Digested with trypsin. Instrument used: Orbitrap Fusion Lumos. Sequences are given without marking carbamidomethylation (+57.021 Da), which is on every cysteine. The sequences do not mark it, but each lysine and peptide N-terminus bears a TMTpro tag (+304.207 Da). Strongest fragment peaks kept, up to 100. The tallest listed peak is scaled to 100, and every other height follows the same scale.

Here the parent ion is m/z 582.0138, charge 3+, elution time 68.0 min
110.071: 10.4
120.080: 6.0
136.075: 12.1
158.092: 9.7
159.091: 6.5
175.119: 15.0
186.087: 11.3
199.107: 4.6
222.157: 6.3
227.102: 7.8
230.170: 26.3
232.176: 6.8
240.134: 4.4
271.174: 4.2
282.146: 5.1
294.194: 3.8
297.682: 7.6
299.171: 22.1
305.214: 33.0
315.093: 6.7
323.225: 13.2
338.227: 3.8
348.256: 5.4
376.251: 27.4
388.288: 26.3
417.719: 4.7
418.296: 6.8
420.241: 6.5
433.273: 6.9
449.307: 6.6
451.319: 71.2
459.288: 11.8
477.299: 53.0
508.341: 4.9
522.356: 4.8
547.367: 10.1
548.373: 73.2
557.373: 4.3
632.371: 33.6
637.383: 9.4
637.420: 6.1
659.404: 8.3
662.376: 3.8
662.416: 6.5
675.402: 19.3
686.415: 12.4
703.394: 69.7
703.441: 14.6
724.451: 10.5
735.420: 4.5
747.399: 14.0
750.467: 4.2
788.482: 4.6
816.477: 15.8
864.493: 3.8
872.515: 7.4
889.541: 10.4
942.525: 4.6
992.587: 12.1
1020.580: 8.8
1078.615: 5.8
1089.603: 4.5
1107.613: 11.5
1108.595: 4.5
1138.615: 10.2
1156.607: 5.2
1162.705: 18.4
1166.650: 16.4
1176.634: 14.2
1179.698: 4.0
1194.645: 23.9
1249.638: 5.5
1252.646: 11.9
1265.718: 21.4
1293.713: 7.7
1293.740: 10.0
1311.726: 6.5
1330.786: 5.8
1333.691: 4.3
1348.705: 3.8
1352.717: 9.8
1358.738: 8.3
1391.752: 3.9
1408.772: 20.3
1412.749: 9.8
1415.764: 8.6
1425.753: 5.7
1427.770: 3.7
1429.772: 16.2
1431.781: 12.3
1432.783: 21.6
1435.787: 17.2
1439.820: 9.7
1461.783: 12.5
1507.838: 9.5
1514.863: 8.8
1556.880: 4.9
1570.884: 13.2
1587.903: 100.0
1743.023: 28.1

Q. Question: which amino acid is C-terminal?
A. It is lysine (K).

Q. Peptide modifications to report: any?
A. No modifications to list.

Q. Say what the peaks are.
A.
451.319: y1 +K
637.420: y3 +SV
724.451: y4 +S
942.525: y6 +SM
703.441: b3 +RIE
889.541: b5 +VS
1020.580: b6 +M
1107.613: b7 +S
1194.645: b8 +S
1293.713: b9 +V
1265.718: y9-H2O
557.373: b2-NH3
686.415: b3-NH3
872.515: b5-NH3
1089.603: b7-H2O
1176.634: b8-H2O
992.587: a6
1166.650: a8
305.214: cleaved tag

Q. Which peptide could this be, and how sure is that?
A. RIEVSMSSVK
Match confidence: 99%

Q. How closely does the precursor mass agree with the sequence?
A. Computed m/z 582.0143, giving -0.8 ppm error.

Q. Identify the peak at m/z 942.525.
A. Ion y6 is the peak at m/z 942.525: the last 6 residues (SMSSVK), charge 1+.

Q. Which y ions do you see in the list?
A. y1, y3, y4 and y6.

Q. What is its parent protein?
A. Galectin-3-binding protein (Lgals3bp, Q07797), residues 216 to 225.